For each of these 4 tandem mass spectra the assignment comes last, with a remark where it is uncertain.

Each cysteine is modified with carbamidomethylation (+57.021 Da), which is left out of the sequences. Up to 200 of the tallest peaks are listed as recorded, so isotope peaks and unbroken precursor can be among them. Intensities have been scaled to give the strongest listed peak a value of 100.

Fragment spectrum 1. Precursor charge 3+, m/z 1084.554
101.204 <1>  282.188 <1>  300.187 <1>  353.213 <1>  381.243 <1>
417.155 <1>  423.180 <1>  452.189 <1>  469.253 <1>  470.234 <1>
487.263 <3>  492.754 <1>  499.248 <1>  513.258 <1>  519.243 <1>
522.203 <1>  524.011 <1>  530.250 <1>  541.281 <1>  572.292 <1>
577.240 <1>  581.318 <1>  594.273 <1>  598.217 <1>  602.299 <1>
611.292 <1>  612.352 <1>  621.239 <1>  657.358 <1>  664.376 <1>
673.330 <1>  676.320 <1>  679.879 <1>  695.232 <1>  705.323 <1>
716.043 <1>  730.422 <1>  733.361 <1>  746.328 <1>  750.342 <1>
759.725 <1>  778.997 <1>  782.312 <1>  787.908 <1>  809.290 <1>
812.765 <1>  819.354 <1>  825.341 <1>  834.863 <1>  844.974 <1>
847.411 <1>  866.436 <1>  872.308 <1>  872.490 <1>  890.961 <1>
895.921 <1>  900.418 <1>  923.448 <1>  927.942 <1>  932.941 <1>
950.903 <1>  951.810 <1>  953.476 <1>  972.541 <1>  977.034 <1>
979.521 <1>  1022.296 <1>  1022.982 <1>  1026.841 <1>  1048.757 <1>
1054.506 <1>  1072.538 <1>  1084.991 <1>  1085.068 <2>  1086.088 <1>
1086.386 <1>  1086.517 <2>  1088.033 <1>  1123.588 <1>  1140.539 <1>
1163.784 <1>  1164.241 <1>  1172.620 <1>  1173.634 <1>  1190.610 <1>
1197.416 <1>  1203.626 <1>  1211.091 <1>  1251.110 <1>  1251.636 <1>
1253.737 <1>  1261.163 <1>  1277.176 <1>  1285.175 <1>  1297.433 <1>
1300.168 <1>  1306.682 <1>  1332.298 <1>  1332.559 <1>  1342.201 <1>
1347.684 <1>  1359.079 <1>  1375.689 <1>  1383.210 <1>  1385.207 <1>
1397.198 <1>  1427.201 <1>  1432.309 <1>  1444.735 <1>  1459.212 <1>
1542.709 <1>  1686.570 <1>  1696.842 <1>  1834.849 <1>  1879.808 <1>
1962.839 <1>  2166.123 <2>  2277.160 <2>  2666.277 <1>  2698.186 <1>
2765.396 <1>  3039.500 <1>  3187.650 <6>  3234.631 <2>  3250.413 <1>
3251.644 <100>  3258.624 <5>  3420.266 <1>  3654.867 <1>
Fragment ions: y4 = 487.263; y5 = 602.299; y8 = 953.476; y10 = 1123.588; y16 = 1696.842; y22 = 2277.160; y27 2+ = 1427.201; y29 = 3039.500; b3 = 300.187; b7 = 733.361; b8 = 847.411; b10 = 1072.538; b11 2+ = 572.292; b27 = 2765.396; b27 2+ = 1383.210; y4-H2O = 469.253; y4-NH3 = 470.234; y24-NH3 2+ = 1251.636; b4-H2O = 381.243; b5-H2O = 541.281; precursor = 3251.644
Top candidate: VLSVCSSNKPAIVEAGGM(ox)QALGLHLTDPSQR (confidence 60%)

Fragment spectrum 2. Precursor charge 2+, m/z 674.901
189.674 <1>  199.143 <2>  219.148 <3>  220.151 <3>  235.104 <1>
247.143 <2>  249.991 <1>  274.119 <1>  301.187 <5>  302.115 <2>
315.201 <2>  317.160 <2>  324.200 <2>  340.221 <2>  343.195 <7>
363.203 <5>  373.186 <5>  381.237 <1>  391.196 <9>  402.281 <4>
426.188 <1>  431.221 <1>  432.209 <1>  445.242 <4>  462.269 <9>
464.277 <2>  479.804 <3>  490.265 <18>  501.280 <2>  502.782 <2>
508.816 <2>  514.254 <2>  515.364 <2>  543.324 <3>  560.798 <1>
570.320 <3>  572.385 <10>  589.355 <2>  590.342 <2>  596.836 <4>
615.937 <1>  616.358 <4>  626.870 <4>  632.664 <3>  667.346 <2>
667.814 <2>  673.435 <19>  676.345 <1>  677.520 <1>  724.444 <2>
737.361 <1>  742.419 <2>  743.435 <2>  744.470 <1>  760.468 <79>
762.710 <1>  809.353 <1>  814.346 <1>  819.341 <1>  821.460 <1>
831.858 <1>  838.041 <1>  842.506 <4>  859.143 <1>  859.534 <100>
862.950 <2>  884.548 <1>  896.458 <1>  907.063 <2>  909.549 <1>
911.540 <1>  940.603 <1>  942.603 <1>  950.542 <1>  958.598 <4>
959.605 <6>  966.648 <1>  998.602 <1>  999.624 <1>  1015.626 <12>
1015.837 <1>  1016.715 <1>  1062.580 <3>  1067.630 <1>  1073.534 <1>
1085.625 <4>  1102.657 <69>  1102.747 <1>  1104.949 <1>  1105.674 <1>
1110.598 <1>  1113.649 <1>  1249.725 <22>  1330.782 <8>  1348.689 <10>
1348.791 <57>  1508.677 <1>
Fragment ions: y3 = 402.281; y4 = 515.364; y5 = 572.385; y7 = 760.468; y8 = 859.534; y9 = 958.598; y9 2+ = 479.804; y10 = 1015.626; y11 = 1102.657; y12 = 1249.725; b2 = 247.143; b4 = 391.196; b5 = 490.265; y7-NH3 = 743.435; y8-NH3 = 842.506; y9-H2O = 940.603; y10-NH3 = 998.602; y11-NH3 = 1085.625; y11-NH3 2+ = 543.324; y12-H2O 2+ = 616.358; b4-H2O = 373.186; a2 = 219.148; a4 = 363.203; a5 = 462.269; precursor = 1348.791; internal-VV = 199.143; internal-SGVV = 343.195
Top candidate: VFSGVVSTGLKVR (confidence 99%)
Theoretical neutral mass: 1347.7874 Da

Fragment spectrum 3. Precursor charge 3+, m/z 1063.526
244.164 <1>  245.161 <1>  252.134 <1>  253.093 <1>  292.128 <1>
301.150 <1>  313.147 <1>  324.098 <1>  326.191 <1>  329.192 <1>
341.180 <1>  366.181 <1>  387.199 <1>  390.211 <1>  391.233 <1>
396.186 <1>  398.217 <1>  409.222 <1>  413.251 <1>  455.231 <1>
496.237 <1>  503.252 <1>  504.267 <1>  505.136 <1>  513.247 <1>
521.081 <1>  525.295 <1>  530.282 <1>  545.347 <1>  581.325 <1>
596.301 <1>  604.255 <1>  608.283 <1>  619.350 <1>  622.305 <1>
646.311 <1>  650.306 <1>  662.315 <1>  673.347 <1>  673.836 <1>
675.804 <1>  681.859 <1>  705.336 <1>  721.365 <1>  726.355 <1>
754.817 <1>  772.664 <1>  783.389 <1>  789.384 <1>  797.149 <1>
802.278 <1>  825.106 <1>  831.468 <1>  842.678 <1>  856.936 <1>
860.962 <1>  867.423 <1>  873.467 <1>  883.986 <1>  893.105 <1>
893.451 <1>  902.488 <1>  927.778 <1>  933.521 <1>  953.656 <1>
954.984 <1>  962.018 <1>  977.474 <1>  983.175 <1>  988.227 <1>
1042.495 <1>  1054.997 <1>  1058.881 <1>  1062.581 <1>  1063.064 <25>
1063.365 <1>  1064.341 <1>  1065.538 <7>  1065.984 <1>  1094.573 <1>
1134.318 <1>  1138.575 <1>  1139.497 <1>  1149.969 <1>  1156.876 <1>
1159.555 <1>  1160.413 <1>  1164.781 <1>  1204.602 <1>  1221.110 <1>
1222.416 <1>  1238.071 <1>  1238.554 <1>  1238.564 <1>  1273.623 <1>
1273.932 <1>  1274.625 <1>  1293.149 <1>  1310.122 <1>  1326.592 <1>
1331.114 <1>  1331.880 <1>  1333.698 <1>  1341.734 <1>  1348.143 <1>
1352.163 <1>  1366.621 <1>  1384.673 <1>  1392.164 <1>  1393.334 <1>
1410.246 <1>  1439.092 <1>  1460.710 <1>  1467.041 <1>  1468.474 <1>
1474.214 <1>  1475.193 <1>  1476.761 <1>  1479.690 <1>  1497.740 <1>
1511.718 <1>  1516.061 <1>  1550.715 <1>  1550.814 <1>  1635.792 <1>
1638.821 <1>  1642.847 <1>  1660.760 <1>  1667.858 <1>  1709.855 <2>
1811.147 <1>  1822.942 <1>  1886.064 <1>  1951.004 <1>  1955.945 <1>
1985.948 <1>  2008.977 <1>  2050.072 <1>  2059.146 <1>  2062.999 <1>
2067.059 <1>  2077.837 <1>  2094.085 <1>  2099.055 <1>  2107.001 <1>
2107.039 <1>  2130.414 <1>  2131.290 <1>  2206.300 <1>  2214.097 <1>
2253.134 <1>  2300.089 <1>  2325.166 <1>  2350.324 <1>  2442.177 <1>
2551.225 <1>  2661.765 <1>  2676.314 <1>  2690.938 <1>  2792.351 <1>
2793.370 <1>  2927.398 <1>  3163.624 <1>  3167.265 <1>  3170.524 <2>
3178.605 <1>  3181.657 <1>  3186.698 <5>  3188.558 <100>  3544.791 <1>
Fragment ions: y2 = 244.164; y3 = 391.233; y9 = 1139.497; y10 = 1238.554; y11 = 1366.621; y12 = 1479.690; y20 = 2325.166; y23 = 2676.314; b3 = 398.217; b4 = 513.247; b5 = 650.306; b8 = 977.474; b10 = 1204.602; b14 = 1638.821; b15 = 1709.855; b16 = 1822.942; b17 = 1951.004; b18 = 2050.072; y6-NH3 = 662.315; b6-H2O 2+ = 366.181; b11-H2O = 1273.623; b25-H2O = 2927.398; a5 = 622.305; precursor = 3188.558; b11-H2O isotope = 1274.625
Top candidate: FLHDHVDLQVSALYALQVHCYNSSFPK (confidence 60%)

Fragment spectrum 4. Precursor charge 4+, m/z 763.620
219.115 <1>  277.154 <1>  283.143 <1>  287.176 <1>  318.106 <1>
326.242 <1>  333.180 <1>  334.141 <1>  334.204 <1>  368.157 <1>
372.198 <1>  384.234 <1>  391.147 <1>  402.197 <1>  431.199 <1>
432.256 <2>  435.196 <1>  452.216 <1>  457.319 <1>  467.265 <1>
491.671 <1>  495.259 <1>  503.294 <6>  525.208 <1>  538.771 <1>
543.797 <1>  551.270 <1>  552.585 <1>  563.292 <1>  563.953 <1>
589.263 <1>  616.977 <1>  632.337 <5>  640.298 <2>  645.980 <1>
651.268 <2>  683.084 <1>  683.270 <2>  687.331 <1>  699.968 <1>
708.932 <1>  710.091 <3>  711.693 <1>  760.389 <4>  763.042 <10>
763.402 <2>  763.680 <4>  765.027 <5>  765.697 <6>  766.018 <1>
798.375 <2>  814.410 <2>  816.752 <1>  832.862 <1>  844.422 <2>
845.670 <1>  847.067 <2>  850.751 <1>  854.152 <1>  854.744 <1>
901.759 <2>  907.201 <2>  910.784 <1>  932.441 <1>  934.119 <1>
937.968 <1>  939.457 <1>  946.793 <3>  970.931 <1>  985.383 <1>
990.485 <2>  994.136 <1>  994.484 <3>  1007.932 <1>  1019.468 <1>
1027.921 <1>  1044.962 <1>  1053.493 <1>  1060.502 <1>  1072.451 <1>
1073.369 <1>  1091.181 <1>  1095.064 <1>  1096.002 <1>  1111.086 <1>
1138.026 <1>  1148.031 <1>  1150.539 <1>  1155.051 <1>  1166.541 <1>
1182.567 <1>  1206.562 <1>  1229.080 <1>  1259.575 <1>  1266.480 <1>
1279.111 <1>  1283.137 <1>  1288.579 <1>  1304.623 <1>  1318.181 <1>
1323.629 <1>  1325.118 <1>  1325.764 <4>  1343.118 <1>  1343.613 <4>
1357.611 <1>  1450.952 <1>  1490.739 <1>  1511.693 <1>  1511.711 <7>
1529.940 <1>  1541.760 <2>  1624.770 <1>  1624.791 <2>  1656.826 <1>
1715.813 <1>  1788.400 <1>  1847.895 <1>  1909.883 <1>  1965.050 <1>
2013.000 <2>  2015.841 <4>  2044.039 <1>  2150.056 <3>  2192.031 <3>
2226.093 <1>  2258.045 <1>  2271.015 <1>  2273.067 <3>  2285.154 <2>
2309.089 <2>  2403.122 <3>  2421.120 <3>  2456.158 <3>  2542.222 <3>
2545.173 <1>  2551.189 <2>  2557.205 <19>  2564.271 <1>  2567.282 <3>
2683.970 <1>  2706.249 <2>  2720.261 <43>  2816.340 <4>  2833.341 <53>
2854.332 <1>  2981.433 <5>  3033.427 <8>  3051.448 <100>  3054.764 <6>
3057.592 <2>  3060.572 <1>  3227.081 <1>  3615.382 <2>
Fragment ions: y4 = 432.256; y5 = 503.294; y6 = 632.337; y7 = 760.389; y9 = 990.485; y11 = 1206.562; y12 = 1343.613; y14 = 1511.711; y15 = 1624.791; y17 2+ = 937.968; y20 = 2309.089; y20 2+ = 1155.051; y21 = 2456.158; y22 = 2557.205; y22 2+ = 1279.111; y23 = 2720.261; y24 = 2833.341; y25 3+ = 994.136; b2 = 219.115; b4 = 495.259; b9 2+ = 589.263; b18 2+ = 1096.002; y8-NH3 = 844.422; y24-NH3 = 2816.340; b20-NH3 = 2403.122; a4 = 467.265; precursor = 3051.448; internal-LY = 277.154
Top candidate: AFLYTFCHHLHLPAHSEETQEAVASR (confidence 99%)
Theoretical neutral mass: 3050.4457 Da

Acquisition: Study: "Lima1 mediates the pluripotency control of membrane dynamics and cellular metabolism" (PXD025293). The biological material was derived from Mus musculus. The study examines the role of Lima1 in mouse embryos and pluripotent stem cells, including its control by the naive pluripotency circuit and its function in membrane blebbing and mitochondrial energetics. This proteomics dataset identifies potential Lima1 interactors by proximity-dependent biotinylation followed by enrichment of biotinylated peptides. Proteolysis was carried out with trypsin. For these measurements the instrument was timsTOF Pro. Multiply charged fragments may be listed at their singly charged m/z, since the data were charge-deconvoluted.